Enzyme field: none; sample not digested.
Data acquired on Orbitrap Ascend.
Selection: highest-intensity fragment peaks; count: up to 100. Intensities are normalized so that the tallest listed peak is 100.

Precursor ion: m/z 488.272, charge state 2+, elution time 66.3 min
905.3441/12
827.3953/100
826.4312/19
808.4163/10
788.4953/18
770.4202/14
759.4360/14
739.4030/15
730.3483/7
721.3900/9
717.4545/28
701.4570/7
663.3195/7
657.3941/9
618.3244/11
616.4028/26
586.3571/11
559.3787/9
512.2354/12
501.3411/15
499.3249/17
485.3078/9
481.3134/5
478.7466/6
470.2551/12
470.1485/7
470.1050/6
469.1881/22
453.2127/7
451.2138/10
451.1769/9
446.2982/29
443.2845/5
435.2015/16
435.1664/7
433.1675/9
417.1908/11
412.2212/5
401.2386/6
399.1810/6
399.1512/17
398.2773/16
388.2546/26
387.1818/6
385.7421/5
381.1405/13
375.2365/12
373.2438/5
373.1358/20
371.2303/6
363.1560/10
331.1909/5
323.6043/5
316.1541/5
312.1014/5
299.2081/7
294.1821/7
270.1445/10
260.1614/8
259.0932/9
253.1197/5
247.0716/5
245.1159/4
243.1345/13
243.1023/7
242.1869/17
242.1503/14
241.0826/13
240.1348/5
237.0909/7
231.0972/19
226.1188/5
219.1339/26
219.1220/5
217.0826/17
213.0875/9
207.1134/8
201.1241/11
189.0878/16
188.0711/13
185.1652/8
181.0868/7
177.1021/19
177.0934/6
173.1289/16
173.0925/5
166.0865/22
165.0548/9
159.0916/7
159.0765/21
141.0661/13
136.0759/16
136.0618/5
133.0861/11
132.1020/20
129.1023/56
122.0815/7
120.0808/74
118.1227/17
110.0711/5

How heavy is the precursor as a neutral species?
From (m/z − 1.00728) × 2 we get 974.529 Da.

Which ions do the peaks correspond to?
ion	m/z
y4	446.2982
y7	717.4545
y6	616.4028
y2	219.1339
y1	132.1020
a2	231.0972
b8-H2O	826.4312
b4-H2O	399.1512
b7-H2O	739.4030
b2-H2O	241.0826
b5-H2O	512.2354
y2-H2O	201.1241
y5	559.3787
b2	259.0932

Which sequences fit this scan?
EETGLKVSL (confident, 99%)

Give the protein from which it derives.
PR domain zinc finger protein 1 (PRDM1, O75626), residues 768 to 776.